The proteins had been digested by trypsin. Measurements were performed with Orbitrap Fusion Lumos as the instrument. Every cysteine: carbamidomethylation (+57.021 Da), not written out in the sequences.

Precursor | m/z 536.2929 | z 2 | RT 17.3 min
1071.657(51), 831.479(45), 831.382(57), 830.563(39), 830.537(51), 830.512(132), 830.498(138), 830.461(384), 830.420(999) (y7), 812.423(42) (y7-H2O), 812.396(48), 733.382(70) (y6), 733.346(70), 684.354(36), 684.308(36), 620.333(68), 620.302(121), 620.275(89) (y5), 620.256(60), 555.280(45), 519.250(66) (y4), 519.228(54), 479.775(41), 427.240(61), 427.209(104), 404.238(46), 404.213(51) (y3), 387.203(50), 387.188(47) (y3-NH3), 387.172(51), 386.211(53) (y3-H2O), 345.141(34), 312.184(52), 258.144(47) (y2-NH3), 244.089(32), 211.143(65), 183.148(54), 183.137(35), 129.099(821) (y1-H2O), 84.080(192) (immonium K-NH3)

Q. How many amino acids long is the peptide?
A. 9 amino acid residues.

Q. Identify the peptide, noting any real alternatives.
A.
- QLPLTDEQK, 99%